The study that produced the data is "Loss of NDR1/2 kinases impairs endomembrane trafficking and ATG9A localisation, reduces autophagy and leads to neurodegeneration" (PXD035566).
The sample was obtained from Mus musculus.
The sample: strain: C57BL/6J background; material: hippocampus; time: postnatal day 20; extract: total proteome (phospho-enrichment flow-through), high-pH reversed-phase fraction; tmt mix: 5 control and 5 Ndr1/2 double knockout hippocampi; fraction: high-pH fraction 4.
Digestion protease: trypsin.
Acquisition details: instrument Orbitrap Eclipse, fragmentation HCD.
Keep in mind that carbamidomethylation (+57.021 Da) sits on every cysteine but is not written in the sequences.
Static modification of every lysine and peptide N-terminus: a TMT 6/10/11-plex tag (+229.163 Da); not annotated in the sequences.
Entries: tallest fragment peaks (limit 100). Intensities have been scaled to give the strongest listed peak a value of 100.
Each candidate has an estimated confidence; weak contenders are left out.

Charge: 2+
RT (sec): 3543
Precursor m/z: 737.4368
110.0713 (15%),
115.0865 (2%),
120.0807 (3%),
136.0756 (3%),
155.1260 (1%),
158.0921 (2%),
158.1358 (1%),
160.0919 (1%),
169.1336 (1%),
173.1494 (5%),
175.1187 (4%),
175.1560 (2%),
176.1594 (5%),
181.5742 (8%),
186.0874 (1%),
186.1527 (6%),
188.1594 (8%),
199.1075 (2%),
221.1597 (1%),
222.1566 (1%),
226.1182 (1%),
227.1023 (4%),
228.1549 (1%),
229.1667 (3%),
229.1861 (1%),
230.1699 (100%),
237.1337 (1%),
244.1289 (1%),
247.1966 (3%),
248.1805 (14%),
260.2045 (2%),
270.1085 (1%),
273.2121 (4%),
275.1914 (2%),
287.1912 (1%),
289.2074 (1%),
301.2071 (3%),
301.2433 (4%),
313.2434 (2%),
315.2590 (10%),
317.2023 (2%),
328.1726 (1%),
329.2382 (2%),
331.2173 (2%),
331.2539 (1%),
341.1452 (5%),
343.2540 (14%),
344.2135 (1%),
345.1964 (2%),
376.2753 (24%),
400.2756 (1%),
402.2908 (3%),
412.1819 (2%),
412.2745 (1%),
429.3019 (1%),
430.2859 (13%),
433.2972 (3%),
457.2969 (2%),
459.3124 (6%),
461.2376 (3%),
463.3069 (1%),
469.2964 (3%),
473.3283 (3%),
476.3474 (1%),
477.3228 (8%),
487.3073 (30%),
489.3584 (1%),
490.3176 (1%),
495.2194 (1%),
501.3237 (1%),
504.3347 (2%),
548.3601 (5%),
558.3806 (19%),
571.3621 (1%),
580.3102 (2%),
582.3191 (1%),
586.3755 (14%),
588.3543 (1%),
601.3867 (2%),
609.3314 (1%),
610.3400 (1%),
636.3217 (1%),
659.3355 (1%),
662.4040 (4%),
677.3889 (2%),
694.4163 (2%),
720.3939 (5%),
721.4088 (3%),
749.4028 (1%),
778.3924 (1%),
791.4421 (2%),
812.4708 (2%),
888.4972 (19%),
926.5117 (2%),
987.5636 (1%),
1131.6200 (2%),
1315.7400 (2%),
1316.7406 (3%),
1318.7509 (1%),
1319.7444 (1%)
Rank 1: LSGVPENATK [99%]
Modified residues: only the fixed ones
Backbone bonds with an ion: 9 of 9
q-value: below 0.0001
Species: Mus musculus
Ion assignments: 230.1699 is whole tag, 487.3073 is b3+, 376.2753 is y1+, 888.4972 is y6+, 558.3806 is a4+, 586.3755 is b4+, 343.2540 is b1+, 430.2859 is b2+, 315.2590 is a1+, 477.3228 is y2+, 459.3124 is a3+, 548.3601 is y3+, 341.1452 is internal PEN, 662.4040 is y4+, 402.2908 is a2+, 469.2964 is b3-H2O+, 412.1819 is internal PENA, 812.4708 is b6+, 1131.6200 is y9+, 791.4421 is y5+, 926.5117 is b7+, 987.5636 is y7+, 226.1182 is internal SGV-H2O, 244.1289 is internal SGV, 412.2745 is b2-H2O+